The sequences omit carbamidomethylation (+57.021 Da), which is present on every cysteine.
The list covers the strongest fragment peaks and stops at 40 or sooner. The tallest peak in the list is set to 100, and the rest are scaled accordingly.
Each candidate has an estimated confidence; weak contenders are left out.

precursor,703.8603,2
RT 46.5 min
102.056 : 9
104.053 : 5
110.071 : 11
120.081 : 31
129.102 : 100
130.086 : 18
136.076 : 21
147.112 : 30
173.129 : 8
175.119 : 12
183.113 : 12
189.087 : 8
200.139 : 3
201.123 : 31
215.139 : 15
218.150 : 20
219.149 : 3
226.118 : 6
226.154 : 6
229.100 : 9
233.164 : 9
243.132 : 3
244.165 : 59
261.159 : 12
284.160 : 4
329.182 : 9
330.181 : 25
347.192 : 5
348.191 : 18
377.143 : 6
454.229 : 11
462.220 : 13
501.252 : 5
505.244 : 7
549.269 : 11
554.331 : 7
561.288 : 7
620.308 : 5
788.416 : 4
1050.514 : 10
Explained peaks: {"129.102": "y1-H2O", "201.123": "a2", "120.081": "F immonium", "147.112": "y1", "218.150": "y2", "130.086": "y1-NH3", "462.220": "y4", "454.229": "b4-H2O", "1050.514": "y9", "329.182": "y3-H2O", "102.056": "a1", "505.244": "int(KDFN)", "561.288": "y5", "377.143": "int(DFN)", "347.192": "y3", "788.416": "y7", "200.139": "y2-H2O"}
Plausible peptides:
#1 EVKDFNIVDEAK: very high, 99%
Calculated mass: 1405.7089 Da | Bonds covered: 7 of 11 | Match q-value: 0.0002 | Observed mass: 1405.706 Da

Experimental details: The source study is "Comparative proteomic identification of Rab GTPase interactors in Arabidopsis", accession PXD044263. Sample: Arabidopsis thaliana. Sample details: strain: Col-0; material: roots; treatment: naphthyl acetic acid; dose: 5 µM; time: 3 days after treatment (17 days growth); medium: 0.3x Murashige and Skoog, 1% sucrose, liquid; extract: anti-GFP co-immunoprecipitation of crosslinked microsomes. The peptides come from proteins digested with trypsin. Run on Q Exactive.